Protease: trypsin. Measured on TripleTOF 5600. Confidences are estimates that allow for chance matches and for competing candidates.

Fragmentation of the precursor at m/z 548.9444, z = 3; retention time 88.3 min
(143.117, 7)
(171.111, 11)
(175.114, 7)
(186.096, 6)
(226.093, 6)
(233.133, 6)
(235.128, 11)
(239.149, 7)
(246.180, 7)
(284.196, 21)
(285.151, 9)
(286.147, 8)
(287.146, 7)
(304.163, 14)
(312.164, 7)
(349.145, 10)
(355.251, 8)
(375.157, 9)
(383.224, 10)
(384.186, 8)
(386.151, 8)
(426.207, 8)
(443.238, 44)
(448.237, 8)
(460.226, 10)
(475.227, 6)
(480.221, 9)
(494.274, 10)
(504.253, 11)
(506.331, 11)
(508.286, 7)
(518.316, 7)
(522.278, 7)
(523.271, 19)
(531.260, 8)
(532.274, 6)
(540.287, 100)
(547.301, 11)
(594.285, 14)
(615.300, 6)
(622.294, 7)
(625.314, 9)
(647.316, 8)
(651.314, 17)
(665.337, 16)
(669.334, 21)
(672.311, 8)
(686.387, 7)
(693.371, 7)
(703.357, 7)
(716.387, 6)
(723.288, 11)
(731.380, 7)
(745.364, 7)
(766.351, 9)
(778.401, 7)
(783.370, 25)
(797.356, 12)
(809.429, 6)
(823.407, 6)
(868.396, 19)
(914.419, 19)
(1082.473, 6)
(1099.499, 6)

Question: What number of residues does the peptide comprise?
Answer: It contains 15 residues.

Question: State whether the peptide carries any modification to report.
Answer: No, none.

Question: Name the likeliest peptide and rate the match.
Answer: VALVYGQMNEPPGNR, probability 99%

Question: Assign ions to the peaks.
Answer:
a2+: 143.117
b2+: 171.111
b3+: 284.196
y4-NH3+: 426.207
y4+: 443.238
y5-NH3+: 523.271
y5+: 540.287
y6-H2O+: 651.314
y6+: 669.334
y12-H2O++: 672.311
y7-NH3+: 766.351
y7+: 783.370
y8+: 914.419
y10-NH3+: 1082.473
y10+: 1099.499